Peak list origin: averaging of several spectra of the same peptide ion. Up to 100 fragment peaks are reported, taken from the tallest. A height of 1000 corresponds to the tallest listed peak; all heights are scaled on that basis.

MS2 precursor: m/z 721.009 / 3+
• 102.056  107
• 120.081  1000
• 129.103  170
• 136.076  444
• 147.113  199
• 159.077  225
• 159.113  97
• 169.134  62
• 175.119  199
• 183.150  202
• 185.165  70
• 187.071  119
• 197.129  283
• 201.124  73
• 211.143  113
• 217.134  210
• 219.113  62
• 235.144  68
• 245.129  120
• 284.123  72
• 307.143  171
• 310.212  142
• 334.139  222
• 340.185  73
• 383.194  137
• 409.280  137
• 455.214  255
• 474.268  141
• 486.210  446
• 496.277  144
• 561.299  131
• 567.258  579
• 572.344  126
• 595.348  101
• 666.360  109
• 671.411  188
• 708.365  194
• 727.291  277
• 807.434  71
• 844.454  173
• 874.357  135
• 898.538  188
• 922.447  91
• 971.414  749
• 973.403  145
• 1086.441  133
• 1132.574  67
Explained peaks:
y1 +K	147.11
y2 +C[Carbamidomethyl]	307.14
y4 +PY	567.26
y5 +C[Carbamidomethyl]	727.29
y6 +F	874.36
y7 +P	971.41
y7(2+)	486.21
y8 +D	1086.44
b2 +DA	187.07
b3 +P	284.12
b4 +V	383.19
b5 +I	496.28
b6 +V	595.35
y1-H2O	129.10
a2	159.08
int PV-CO	169.13
int PV	197.13
int PF-CO	217.13
int FA	219.11
int PF	245.13
int PVI	310.21
int FAD	334.14
int PVIV	409.28
int PVIVY	572.34
int PVIVYV	671.41
imm. F	120.08
imm. Y	136.08
Candidates:
  DAPVIVYVFADPFC[Carbamidomethyl]PYC[Carbamidomethyl]K, probability 99%
Theoretical neutral mass: 2160.0060 Da; Share of listed intensity explained: 72%; Stretches of unproven order: D1-A2, Y7-A10, P15-Y16

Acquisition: Source organism: Escherichia coli. Frag. method: HCD.